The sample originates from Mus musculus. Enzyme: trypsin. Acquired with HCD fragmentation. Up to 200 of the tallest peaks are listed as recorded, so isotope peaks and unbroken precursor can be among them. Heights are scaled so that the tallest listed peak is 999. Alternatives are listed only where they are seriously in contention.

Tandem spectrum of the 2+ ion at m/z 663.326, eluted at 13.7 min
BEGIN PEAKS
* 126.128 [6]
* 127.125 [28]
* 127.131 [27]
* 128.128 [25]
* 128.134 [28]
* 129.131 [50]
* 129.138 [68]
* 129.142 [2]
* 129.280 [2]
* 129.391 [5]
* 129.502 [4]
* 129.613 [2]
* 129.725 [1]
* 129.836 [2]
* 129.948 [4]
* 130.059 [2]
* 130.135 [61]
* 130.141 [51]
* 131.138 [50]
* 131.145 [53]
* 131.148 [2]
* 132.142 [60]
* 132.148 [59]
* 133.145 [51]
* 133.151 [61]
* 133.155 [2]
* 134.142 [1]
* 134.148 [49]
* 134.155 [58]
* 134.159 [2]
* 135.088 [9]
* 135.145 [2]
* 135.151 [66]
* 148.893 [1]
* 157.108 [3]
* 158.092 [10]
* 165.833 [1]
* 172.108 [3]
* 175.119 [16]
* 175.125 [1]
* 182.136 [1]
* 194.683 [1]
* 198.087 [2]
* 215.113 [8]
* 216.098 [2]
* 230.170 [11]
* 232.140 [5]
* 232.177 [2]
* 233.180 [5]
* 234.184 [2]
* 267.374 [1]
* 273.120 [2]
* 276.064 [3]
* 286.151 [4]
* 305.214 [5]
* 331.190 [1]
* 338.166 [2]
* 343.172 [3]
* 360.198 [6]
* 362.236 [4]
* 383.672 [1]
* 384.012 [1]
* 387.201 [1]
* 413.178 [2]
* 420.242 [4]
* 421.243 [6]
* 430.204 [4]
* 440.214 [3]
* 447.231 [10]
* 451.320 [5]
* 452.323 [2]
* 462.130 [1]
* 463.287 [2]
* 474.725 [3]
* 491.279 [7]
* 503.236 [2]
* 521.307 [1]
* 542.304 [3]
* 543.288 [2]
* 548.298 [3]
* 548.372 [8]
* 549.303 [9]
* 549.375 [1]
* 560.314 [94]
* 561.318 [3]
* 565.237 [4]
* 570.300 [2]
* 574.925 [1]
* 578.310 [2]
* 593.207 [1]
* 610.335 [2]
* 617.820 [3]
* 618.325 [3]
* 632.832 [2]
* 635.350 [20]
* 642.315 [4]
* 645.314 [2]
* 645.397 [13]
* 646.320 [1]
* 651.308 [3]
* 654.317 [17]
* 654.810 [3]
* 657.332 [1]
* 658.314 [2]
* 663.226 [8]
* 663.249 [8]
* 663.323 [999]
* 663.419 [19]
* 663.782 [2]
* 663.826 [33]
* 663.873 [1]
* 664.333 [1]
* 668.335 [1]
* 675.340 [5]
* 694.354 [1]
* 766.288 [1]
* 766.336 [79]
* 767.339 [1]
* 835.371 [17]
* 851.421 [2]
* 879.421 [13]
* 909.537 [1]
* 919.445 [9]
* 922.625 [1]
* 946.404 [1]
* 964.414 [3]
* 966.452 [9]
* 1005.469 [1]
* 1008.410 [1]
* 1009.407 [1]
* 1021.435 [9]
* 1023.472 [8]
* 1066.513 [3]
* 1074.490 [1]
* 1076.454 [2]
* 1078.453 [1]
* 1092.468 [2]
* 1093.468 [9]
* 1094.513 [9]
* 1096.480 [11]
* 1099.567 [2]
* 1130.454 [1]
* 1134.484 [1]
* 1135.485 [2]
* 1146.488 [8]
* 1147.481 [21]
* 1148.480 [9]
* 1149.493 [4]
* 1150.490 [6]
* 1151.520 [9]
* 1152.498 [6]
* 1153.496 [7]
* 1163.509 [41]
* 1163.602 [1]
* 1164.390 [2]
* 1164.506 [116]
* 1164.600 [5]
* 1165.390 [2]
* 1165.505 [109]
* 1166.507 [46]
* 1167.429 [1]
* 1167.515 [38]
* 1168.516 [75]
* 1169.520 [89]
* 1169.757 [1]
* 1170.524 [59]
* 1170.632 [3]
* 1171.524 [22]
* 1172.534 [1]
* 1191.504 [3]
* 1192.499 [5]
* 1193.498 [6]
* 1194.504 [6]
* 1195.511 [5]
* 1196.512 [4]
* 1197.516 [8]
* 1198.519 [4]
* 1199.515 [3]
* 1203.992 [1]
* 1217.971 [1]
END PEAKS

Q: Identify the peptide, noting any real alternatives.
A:
#1 [+304.2071]-GEC[+57.0215]DISGAGR - almost certain

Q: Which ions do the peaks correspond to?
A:
126.128: reporter
127.125: reporter
127.131: reporter
128.128: reporter
128.134: reporter
129.131: reporter
129.138: reporter
129.142: reporter
130.135: reporter
130.141: reporter
131.138: reporter
131.145: reporter
131.148: reporter
132.142: reporter
132.148: reporter
133.145: reporter
133.151: reporter
133.155: reporter
134.142: reporter
134.148: reporter
134.155: reporter
134.159: reporter
135.145: reporter
135.151: reporter
157.108: y(1)-H2O+
158.092: y(1)-NH3+
175.119: y(1)+
198.087: int SGA-H2O
215.113: y(2)-NH3+
216.098: int SGA
232.140: y(2)+
273.120: int SGAG
286.151: y(3)-NH3+
305.214: tag ion
343.172: y(4)-NH3+
360.198: y(4)+
362.236: b(1)+
430.204: y(5)-NH3+
447.231: y(5)+
463.287: a(2)+
491.279: b(2)+
542.304: y(6)-H2O+
543.288: y(6)-NH3+
560.314: y(6)+
561.318: y(6)+ M+1
651.308: b(3)+
654.317: parent-H2O++
654.810: parent-NH3++
657.332: y(7)-H2O+
658.314: y(7)-NH3+
663.323: parent++
663.826: parent++ M+1
664.333: parent++ M+2
675.340: y(7)+
766.336: b(4)+
767.339: b(4)+ M+1
835.371: y(8)+
851.421: a(5)+
879.421: b(5)+
946.404: y(9)-H2O+
964.414: y(9)+
966.452: b(6)+
1005.469: b(7)-H2O+
1023.472: b(7)+
1066.513: a(8)+
1094.513: b(8)+